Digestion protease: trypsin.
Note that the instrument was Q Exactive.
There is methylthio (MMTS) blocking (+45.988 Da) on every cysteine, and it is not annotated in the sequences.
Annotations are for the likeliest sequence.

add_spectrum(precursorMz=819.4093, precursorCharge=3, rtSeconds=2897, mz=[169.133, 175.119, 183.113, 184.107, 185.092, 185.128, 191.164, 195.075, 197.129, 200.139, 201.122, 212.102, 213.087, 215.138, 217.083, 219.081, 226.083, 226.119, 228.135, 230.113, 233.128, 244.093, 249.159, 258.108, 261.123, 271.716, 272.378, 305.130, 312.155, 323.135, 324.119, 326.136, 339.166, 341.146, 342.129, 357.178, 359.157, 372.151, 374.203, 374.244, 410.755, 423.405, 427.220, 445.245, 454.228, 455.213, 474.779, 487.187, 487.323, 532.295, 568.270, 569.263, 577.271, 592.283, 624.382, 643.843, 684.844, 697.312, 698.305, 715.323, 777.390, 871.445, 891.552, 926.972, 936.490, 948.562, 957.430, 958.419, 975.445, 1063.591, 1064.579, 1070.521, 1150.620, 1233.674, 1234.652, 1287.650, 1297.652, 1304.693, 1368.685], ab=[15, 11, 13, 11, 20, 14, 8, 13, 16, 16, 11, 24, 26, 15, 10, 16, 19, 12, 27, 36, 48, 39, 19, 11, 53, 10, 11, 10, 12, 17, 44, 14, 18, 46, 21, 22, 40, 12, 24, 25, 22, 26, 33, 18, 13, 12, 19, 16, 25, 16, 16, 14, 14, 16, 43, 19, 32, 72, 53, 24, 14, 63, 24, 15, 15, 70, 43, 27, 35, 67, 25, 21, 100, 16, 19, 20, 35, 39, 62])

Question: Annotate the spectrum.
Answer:
374.244,y3
487.323,y4
624.382,y5
410.755,y7++
891.552,y8
948.562,y9
474.779,y9++
1063.591,y10
532.295,y10++
1150.620,y11
1297.652,y12
1368.685,y13
684.844,y13++
871.445,y16++
230.113,b2
359.157,b3
715.323,b6
975.445,b8
1304.693,y13-CH4SO
926.972,y17-H2O++
212.102,b2-H2O
213.087,b2-NH3
341.146,b3-H2O
342.129,b3-NH3
454.228,b4-H2O
455.213,b4-NH3
568.270,b5-H2O
569.263,b5-NH3
697.312,b6-H2O
698.305,b6-NH3
957.430,b8-H2O
958.419,b8-NH3
1070.521,b9-H2O
169.133,internal PV-CO
185.128,internal IA
197.129,internal PV
200.139,internal IN-CO
219.081,internal AM(+15.99)
226.083,internal NE-H2O
226.119,internal GAP
228.135,internal IN
233.128,internal PY-CO
244.093,internal NE
261.123,internal PY
339.166,internal EIN-H2O
357.178,internal EIN
445.245,internal PYIA
592.283,internal PYIAM(+15.99)

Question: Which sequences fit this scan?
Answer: QTEINEPYIAM(+15.99)SN(+0.98)GAPVHLNLK
Posterior probability: 98%